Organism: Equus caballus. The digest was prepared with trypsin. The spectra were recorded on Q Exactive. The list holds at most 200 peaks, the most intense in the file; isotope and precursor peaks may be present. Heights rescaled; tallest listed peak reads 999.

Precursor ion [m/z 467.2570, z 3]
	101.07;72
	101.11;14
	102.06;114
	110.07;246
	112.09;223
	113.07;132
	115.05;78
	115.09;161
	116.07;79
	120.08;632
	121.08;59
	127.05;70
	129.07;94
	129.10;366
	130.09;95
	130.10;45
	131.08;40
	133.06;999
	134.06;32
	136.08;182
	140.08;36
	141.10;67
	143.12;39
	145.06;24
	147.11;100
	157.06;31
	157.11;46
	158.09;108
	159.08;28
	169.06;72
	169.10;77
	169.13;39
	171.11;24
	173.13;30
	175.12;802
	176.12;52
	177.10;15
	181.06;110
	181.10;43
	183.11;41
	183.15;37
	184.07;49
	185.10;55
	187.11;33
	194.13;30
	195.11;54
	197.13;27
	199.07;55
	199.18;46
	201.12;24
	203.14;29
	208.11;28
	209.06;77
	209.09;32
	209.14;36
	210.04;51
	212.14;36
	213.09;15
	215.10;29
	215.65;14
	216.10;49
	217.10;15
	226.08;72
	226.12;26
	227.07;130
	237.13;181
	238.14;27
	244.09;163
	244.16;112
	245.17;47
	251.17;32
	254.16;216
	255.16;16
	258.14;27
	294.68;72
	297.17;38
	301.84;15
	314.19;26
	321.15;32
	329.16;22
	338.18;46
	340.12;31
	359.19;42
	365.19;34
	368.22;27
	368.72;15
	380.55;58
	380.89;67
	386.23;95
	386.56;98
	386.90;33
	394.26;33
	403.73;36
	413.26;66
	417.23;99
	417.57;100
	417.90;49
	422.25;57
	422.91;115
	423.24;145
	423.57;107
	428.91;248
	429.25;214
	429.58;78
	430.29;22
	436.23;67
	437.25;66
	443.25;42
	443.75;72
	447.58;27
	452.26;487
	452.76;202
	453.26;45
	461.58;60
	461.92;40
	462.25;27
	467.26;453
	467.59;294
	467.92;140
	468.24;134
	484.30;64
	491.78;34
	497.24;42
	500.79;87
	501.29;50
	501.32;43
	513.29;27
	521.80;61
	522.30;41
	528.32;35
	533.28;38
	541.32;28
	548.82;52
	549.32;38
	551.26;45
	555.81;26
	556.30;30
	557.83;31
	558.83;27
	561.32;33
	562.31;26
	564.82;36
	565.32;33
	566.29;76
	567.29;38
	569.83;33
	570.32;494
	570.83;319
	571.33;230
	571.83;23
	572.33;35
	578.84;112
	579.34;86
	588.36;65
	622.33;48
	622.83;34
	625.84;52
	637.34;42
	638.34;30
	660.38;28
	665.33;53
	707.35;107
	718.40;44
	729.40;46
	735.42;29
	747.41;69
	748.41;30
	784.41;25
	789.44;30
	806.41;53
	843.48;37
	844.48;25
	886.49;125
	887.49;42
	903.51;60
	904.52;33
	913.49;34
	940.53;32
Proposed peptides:
- DQPRPAFSAVRR, probability 99%
Modifications: none | Calculated monoisotopic mass: 1398.7480 Da | Explained intensity: 50% | Bond coverage: 9 of 11 | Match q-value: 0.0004
Fragment ions: 101.07: immonium Q; 112.09: immonium R-NH3; 120.08: immonium F; 121.08: immonium F+i; 157.11: y1-H2O; 158.09: y1-NH3; 175.12: y1; 176.12: y1+i; 215.65: y3^2; 216.10: a2; 226.08: b2-H2O; 227.07: b2-NH3; 244.09: b2; 251.17: y4^2; 258.14: int. SAV; 294.68: y5^2; 314.19: y2-NH3; 368.22: y6^2; 368.72: y6^2+i; 386.23: y10^3; 386.56: y10^3+i; 386.90: y10^3+2i; 403.73: y7^2; 413.26: y3-NH3; 422.25: int. PRPA; 428.91: y11^3; 429.25: y11^3+i; 429.58: y11^3+2i; 430.29: y3; 443.25: y8-H2O^2; 443.75: y8-NH3^2; 452.26: y8^2; 452.76: y8^2+i; 453.26: y8^2+2i; 461.58: precursor-NH3^3; 461.92: precursor-NH3^3+i; 462.25: precursor-NH3^3+2i; 467.26: precursor^3; 467.59: precursor^3+i; 467.92: precursor^3+2i; 484.30: y4-NH3; 497.24: b4; 501.32: y4; 521.80: y9-NH3^2; 522.30: y9-NH3^2+i; 569.83: y10-H2O^2; 570.32: y10-NH3^2; 570.83: y10-NH3^2+i; 571.33: y10-NH3^2+2i; 571.83: y10-NH3^2+3i; 578.84: y10^2; 579.34: y10^2+i; 588.36: y5; 637.34: a6; 638.34: a6+i; 665.33: b6; 718.40: y6-NH3; 735.42: y6; 789.44: y7-NH3; 886.49: y8-NH3; 887.49: y8-NH3+i; 903.51: y8; 904.52: y8+i